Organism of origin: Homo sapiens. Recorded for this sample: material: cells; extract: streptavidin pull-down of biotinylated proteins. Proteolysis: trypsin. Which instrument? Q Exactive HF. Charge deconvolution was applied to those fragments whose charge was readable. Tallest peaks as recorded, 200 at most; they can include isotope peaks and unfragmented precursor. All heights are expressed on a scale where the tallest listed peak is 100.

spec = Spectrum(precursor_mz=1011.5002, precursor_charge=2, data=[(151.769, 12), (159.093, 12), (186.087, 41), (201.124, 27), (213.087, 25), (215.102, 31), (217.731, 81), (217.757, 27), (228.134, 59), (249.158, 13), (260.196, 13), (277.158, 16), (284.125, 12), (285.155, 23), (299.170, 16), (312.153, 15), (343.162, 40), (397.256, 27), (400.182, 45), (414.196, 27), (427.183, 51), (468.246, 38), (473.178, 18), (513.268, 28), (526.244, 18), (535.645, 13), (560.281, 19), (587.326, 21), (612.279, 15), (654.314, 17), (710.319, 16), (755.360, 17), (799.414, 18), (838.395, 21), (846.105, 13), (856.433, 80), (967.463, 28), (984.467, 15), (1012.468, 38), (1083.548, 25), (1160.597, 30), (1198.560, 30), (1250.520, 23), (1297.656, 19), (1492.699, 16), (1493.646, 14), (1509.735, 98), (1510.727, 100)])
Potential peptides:
1) VDINAPDVDVQGPDW(+3.99)HLK (90%)
Calculated monoisotopic mass: 2020.9854 Da; Explained intensity: 56%; Backbone bonds with an ion: 9 of 17; Residues whose order the peaks leave open: V1-D2, I3-A5, P6-D7, V8-D9, V10-Q11, P13-D14, L17-K18
Identified fragments:
260.196 y2
397.256 y3
587.326 y4
799.414 y6
856.433 y7
1083.548 y9
1297.656 y11
1509.735 y13
755.360 y13(2+)
215.102 b2
513.268 b5
967.463 y8-17
1492.699 y13-17
284.125 int APD
285.155 int VQG
299.170 int INA
312.153 int PDV
343.162 int DIN
400.182 int DVQG
414.196 int DINA
427.183 int PDVD
654.314 int PDVDVQ
159.093 immonium W
1510.727 y13 isotope